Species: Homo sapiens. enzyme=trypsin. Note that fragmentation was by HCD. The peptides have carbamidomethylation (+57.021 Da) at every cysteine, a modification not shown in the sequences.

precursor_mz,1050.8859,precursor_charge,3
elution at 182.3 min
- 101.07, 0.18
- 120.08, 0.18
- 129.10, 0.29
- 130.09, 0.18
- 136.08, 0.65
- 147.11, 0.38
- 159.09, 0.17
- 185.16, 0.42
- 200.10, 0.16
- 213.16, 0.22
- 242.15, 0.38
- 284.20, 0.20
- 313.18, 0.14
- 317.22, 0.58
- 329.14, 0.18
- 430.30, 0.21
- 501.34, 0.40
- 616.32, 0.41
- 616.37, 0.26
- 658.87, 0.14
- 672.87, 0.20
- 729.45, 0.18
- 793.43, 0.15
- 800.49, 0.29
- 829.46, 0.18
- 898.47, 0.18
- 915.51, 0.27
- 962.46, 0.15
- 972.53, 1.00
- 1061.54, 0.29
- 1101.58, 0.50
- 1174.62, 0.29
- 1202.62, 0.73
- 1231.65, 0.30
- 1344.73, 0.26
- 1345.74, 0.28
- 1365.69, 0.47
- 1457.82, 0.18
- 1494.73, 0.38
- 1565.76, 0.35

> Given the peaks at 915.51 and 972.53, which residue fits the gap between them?
The spacing comes out at 57.02. That corresponds to glycine (G), residue mass 57.02.

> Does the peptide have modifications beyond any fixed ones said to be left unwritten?
Negative.

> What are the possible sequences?
- IVGNKWEAYLGLLQAEYTEGDALDALGLK, 0.99

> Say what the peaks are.
972.53 y10, 1202.62 y12, 136.08 immonium Y, 317.22 y3, 1101.58 y11, 1365.69 y13, 185.16 a2, 616.32 b11++, 501.34 y5, 147.11 y1, 1494.73 y14, 242.15 int. LQ, 1565.76 y15, 1231.65 b11, 1061.54 b9, 129.10 y1-H2O, 1174.62 b10, 800.49 y8, 1345.74 b12 13C, 915.51 y9, 1344.73 b12, 616.37 y6, 213.16 b2, 430.30 y4, 672.87 b12++, 284.20 int. LGL, 101.07 immonium Q, 1457.82 b13, 130.09 y1-NH3, 898.47 b8, 329.14 int. QAE, 729.45 y7, 159.09 immonium W, 200.10 int. QA, 793.43 b14++, 313.18 int. LQA

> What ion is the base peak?
The annotation at m/z 972.53 is y10, which stands for the last 10 residues (GDALDALGLK), charge 1+.

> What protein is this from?
DNA-directed RNA polymerases I, II, and III subunit RPABC5 (POLR2L, P62875), residues 13 to 41.

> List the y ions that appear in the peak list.
y1, y3, y4, y5, y6, y7, y8, y9, y10, y11, y12, y13, y14 and y15.

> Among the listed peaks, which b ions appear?
b2, b8, b9, b10, b11, b12, b13 and b14.